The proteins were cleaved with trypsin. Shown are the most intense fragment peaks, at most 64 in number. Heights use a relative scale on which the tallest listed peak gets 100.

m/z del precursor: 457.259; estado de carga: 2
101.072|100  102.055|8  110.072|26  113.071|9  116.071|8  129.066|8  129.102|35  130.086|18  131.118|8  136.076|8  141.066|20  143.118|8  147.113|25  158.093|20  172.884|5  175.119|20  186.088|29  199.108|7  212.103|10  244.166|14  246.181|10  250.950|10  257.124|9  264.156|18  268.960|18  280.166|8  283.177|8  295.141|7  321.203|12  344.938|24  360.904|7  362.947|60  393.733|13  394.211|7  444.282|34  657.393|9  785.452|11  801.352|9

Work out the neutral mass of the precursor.
Neutral mass: 912.503 Da; formula: (m/z − 1.00728) × 2.

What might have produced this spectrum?
[+57.0215]-AGAVNPTVK (confidence 85%); alternatively another sequence or form (confidence 15%)

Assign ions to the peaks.
101.072: a1; 129.066: b1; 129.102: y1-H2O; 130.086: y1-NH3; 147.113: y1; 158.093: a2; 186.088: b2; 199.108: internal PT; 212.103: internal NP; 246.181: y2; 257.124: b3; 444.282: y4; 657.393: y6; 785.452: y8

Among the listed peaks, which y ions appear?
y1, y2, y4, y6 and y8.

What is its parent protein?
Dipeptidyl peptidase 4 (Dpp4, P14740), residues 257 to 265.

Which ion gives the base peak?
m/z 101.072 is due to a1, that is, the first residue (A), charge 1+, minus CO.